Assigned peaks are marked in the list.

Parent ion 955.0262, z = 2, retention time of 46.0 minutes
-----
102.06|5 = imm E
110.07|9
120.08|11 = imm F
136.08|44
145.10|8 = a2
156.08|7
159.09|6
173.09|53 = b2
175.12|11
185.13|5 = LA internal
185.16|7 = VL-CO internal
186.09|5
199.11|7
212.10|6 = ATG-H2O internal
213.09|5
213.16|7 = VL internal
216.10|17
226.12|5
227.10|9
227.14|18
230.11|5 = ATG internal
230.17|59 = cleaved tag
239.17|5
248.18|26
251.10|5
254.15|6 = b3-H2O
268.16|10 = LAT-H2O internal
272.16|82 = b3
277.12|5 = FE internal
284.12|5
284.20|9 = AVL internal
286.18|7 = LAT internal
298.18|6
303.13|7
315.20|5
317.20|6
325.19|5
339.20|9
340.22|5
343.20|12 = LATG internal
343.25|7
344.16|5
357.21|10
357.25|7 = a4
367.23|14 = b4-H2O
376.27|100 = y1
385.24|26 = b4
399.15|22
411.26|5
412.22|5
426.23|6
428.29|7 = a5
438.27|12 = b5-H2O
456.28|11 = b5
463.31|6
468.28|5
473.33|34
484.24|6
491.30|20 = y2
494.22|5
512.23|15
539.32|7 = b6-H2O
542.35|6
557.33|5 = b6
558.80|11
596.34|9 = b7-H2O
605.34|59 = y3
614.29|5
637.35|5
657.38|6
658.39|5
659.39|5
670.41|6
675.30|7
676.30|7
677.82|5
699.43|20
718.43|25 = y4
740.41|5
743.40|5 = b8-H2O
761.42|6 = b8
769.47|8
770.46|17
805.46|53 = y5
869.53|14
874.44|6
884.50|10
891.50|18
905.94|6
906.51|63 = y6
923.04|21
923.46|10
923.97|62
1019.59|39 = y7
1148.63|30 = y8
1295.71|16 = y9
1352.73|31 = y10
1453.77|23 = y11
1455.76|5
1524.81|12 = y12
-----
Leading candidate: TAVLATGFELTSINDK[TMT6plex], almost certain, 99%
Mods: a TMT 6/10/11-plex tag on K16; Elemental formula: C82[13C]4H142N19[15N]O28; Calculated mass: 1908.0407 Da; Precursor error: -1.5 ppm; Explained intensity: 58%; Bonds covered: 14 of 15; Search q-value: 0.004; Protein's organism: Oceanidesulfovibrio marinus; Order not fixed by the main ion series: T1-A2

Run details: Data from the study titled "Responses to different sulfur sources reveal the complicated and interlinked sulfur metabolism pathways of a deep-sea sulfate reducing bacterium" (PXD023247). Organism: Oceanidesulfovibrio marinus. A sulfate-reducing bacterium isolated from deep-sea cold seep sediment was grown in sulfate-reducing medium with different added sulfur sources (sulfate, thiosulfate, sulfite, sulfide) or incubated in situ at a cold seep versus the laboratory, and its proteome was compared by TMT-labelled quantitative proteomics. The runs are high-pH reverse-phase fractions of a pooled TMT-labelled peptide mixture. Sample details: run type: fraction series; strain: CS1; material: cells. Protein digestion was performed with trypsin. Measured on Q Exactive Plus (HCD).